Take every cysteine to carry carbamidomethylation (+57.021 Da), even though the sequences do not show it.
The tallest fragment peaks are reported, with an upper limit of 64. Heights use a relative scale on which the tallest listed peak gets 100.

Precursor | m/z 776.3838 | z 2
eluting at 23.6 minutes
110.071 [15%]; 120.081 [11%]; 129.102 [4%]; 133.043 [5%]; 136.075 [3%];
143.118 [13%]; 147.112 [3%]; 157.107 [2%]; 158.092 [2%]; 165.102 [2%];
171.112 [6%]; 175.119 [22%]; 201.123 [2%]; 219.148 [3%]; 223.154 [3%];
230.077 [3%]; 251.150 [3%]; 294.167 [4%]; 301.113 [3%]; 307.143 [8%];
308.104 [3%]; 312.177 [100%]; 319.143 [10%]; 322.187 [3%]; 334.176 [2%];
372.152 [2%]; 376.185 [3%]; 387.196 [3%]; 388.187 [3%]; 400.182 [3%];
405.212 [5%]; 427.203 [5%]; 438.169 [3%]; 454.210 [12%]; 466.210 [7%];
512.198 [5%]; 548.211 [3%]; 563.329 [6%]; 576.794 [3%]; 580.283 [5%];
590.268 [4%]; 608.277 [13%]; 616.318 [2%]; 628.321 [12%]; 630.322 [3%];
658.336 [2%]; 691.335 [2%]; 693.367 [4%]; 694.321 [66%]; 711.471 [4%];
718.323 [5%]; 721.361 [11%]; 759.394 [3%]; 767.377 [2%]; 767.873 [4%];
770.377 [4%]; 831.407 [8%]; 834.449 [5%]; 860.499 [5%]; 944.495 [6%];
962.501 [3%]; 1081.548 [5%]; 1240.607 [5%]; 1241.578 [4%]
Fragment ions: {"imm H": 110.071, "imm Y": 136.075, "a2": 143.118, "y1-H2O": 157.107, "y1-NH3": 158.092, "b2": 171.112, "y1": 175.119, "int. HL-CO": 223.154, "int. ND": 230.077, "int. HL": 251.150, "y2-H2O": 294.167, "int. NDA": 301.113, "y2": 312.177, "int. AHL": 322.187, "b4": 400.182, "int. LQY": 405.212, "y3": 427.203, "int. NDAH": 438.169, "y9++": 576.794, "a6": 580.283, "y4": 590.268, "b6": 608.277, "y11++": 691.335, "a7": 693.367, "y5": 718.323, "b7": 721.361, "parent-H2O++": 767.377, "parent-NH3++": 767.873, "y6": 831.407, "b8": 834.449, "y7": 944.495, "b9": 962.501, "y8": 1081.548, "b11": 1240.607}
Top candidate: AVNDAHLLQYN[Deamidated]HR (firm)
Calculated mass: 1550.7590 Da | Intensity explained: 58% | Observed mass: 1550.753 Da | Order not shown by the fragments: A1-V2, N3-D4

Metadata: Taxonomy: Homo sapiens. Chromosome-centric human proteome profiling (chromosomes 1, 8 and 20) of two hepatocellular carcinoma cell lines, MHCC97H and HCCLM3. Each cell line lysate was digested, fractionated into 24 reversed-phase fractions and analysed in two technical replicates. Experimental condition: run type: fraction series; strain: MHCC97H; material: cells; health: hepatocellular carcinoma; method: Q Exactive, data-dependent LC-MS/MS. Acquired with HCD fragmentation.